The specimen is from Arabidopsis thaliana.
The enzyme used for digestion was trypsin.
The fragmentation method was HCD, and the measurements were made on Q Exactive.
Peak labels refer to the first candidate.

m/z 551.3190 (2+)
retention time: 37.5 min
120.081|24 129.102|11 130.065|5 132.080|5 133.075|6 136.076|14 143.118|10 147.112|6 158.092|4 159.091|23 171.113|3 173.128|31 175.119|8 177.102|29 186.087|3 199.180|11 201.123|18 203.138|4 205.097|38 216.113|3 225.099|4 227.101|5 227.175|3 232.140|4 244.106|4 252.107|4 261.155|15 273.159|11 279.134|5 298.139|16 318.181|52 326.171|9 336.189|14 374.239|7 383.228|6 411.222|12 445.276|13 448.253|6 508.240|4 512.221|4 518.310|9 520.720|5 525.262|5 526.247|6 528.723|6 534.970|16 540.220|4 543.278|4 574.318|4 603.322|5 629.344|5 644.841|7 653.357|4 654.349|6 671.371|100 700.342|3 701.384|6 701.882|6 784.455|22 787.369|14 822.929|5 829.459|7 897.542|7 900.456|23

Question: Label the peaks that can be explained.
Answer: 120.08 F immonium, 129.10 y1-H2O, 147.11 y1, 177.10 a2, 199.18 II-CO internal, 205.10 b2, 227.10 PE internal, 227.18 II internal, 261.16 y2, 298.14 PEA internal, 318.18 b3, 336.19 y6++, 374.24 y3, 411.22 IPEA internal, 445.28 y4, 525.26 PEALN internal, 574.32 y5, 653.36 y6-H2O, 654.35 y6-NH3, 671.37 y6, 784.46 y7, 897.54 y8

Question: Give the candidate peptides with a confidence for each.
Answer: GFIIPEALNK
How sure: 0.99
Not ruled out: none in contention

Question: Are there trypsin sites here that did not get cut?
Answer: No missed cleavages.